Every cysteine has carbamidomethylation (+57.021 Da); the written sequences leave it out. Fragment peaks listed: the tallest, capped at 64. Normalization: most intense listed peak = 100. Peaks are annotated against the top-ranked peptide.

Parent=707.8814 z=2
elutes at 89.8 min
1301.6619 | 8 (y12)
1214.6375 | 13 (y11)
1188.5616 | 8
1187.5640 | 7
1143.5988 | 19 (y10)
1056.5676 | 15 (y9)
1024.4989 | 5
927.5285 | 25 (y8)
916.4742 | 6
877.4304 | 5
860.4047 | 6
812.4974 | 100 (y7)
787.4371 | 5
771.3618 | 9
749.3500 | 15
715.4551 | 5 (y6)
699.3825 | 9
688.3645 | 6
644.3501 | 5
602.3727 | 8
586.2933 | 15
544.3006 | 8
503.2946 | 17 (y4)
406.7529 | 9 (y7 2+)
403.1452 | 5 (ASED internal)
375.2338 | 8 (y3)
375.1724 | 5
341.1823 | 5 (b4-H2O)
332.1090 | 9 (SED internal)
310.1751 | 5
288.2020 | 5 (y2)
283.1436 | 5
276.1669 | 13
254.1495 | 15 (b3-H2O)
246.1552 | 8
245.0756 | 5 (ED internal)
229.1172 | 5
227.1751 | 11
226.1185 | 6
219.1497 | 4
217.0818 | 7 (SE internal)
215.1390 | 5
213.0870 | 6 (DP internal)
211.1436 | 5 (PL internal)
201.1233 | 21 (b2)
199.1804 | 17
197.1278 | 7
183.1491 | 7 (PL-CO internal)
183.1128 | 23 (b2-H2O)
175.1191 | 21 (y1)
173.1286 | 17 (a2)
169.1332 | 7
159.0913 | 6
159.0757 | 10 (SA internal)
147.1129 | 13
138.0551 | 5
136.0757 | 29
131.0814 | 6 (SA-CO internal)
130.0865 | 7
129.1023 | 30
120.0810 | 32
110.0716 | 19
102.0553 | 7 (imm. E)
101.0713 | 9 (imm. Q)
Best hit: LSASEDPLVQSLR (confident)
Calculated monoisotopic mass: 1413.7464 Da
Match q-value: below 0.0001
Neutral mass: 1413.748 Da

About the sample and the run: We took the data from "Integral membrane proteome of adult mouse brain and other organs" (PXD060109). Sample species: Mus musculus. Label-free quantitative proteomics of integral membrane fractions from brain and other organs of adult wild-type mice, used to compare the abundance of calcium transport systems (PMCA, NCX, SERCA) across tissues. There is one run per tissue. Enzyme used for proteolysis: trypsin.